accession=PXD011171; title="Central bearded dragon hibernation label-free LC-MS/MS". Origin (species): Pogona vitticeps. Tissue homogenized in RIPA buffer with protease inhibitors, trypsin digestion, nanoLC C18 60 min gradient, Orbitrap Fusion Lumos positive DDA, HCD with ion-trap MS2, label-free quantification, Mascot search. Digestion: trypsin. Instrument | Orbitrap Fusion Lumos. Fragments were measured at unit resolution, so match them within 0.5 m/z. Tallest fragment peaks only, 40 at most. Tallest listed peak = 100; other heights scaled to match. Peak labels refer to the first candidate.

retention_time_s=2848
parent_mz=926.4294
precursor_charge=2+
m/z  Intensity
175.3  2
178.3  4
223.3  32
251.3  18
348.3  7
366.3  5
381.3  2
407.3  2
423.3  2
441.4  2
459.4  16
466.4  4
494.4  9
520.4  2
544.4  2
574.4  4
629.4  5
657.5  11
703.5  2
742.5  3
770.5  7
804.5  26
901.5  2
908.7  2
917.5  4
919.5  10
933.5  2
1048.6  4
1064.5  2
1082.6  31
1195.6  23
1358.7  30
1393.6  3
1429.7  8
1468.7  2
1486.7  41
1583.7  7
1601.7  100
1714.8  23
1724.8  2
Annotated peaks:
175.3 y1 +R
459.4 y4 +QVG
574.4 y5 +D
703.5 y6 +E
804.5 y7 +T
919.5 y8 +D
1082.6 y9 +Y
1195.6 y10 +I
1358.7 y11 +Y
1429.7 y12 +A
1486.7 y13 +G
1601.7 y14 +D
1714.8 y15 +I
251.3 b2 +HI
366.3 b3 +D
423.3 b4 +G
494.4 b5 +A
657.5 b6 +Y
770.5 b7 +I
933.5 b8 +Y
1048.6 b9 +D
1393.6 b12 +TED
441.4 y4-H2O
901.5 y8-H2O
1064.5 y9-H2O
1583.7 y14-H2O
348.3 b3-H2O
223.3 a2
466.4 a5
629.4 a6
742.5 a7
917.5 parent-H2O^2
Possible peptides: {"HIDGAYIYDTEDQVGR": 0.50, "HIDGAYLYDTEDQVGR": 0.50}
The sequence fits with Ile and with Leu.
Measured neutral mass: 1850.844 Da